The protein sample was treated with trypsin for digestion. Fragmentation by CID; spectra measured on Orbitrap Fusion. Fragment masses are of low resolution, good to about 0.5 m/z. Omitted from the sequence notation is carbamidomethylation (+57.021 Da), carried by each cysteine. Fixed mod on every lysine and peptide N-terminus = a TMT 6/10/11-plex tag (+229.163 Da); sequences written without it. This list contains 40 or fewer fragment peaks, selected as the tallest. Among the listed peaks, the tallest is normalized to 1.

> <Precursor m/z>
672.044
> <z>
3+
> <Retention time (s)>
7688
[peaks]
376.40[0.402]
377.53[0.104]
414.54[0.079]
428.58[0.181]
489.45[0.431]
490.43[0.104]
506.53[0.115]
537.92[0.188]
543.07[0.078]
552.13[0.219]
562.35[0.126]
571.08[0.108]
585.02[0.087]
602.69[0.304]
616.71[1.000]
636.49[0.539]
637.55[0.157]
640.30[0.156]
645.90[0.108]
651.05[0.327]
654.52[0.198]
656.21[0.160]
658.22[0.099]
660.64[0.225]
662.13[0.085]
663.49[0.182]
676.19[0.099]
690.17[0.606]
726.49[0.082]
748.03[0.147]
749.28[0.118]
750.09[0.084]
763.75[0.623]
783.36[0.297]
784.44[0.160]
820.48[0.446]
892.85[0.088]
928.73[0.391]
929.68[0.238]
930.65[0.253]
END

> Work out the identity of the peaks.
{"y_1 +K": 376.40, "y_2 +L": 489.45, "y_3 +F": 636.49, "y_4 +F": 783.36, "b_4": 726.49, "b_5++ +E": 428.58, "b_7++ +SC": 552.13, "b_8++ +E": 616.71, "b_9++ +F": 690.17, "b_10++ +F": 763.75, "b_7-H2O++": 543.07, "y_1 M+1": 377.53, "y_2 M+1": 490.43, "y_3 M+1": 637.55, "y_4 M+1": 784.44}

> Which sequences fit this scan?
RVLQESCEFFLK (confidence 0.99)

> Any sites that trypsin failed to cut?
n = 1; after R1.

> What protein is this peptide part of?
Frizzled-6 (FZD6, O60353), residues 521 to 532.

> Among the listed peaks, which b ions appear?
b4, b5, b7, b8, b9 and b10.